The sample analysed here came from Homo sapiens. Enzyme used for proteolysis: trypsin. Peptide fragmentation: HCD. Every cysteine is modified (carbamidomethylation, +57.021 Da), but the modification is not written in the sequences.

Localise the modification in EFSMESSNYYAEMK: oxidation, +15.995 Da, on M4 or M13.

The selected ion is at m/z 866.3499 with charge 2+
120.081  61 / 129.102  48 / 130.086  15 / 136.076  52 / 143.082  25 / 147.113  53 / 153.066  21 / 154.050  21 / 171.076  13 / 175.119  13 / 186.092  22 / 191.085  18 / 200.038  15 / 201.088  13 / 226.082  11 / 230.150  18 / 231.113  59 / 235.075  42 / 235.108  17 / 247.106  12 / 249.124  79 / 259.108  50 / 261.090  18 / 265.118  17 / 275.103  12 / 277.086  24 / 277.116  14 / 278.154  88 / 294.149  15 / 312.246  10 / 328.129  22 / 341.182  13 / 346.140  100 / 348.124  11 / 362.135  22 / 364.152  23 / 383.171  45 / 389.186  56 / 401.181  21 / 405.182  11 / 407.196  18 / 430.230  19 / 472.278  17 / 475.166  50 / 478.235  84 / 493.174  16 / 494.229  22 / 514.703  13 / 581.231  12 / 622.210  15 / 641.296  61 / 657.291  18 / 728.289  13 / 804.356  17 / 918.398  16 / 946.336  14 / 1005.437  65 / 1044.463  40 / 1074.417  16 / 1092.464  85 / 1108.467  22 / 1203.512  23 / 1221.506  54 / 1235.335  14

Answer: M4 (EFSM(ox)ESSNYYAEMK). M4 fits y2+ at 278.154, y4+ at 478.235 and y9+ at 1092.464; the alternative, M13, fails to.

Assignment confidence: confident
Explained peaks:
b3-H2O+: 346.140
y2+: 278.154
y9+: 1092.464
y4+: 478.235
a2+: 249.124
y8+: 1005.437
imm F: 120.081
y5+: 641.296
y3-H2O+: 389.186
y10+: 1221.506
y1+: 147.113
imm Y: 136.076
b2-H2O+: 259.108
y1-H2O+: 129.102
internal SM(ox): 235.075
internal M(ox)E: 277.086
y10-H2O+: 1203.512
b3+: 364.152
internal EM: 261.090
y3+: 407.196
internal FS: 235.108
y6+: 804.356
y7+: 918.398
b4-H2O+: 493.174
y1-NH3+: 130.086
b5-H2O+: 622.210
b2+: 277.116
y12++: 728.289
internal AE: 201.088